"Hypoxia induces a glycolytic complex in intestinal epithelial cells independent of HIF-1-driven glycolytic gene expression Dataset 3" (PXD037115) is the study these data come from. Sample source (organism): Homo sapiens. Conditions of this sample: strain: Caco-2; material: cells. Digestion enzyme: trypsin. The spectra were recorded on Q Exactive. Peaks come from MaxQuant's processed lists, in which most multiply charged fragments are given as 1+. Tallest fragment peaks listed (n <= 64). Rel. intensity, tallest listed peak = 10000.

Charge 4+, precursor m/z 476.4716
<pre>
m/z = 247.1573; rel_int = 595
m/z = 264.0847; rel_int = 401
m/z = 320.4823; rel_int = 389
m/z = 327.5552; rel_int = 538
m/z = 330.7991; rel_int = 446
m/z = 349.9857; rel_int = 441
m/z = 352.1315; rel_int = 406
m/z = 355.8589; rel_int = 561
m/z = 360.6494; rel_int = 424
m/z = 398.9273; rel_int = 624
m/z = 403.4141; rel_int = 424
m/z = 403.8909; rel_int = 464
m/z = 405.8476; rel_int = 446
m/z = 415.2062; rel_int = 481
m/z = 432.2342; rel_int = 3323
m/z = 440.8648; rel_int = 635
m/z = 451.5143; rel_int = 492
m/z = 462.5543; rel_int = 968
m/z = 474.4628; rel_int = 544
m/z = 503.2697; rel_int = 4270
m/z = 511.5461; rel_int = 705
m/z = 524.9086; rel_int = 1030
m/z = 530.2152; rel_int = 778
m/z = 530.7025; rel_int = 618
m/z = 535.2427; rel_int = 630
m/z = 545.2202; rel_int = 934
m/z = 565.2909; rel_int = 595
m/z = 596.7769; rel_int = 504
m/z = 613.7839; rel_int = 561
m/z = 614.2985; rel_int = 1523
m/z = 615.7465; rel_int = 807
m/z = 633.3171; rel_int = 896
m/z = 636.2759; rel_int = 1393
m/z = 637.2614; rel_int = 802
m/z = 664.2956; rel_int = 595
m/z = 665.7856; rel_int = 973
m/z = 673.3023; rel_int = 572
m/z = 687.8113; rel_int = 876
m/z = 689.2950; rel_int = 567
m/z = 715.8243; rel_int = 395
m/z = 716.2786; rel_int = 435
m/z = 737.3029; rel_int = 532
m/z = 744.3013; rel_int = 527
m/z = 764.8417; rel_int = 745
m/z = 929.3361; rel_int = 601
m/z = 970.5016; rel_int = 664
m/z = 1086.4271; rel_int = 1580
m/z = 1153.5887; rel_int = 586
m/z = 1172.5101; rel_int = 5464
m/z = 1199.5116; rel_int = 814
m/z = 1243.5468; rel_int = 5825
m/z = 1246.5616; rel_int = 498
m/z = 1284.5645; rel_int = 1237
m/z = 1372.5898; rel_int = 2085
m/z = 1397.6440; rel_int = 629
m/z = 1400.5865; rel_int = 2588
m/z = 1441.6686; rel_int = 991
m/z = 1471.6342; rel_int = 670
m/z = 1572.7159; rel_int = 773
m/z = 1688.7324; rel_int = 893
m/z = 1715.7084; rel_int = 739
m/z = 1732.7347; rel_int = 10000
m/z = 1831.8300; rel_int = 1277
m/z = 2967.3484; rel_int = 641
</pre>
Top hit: AVC(cam)MLSNTTAIAEAWAR, carrying a potassium ion in place of a proton (+37.956 Da) at an undetermined site
Estimated probability: 40%
Measured neutral mass: 1901.857 Da
Fragment assignments:
y3-17 415.2062
y3 432.2342
y4 503.2697
a13 1372.5898
b13 1400.5865
y13 1441.6686
b14 1471.6342
y14 1572.7159
y15-17 1715.7084
y15 1732.7347
y16 1831.8300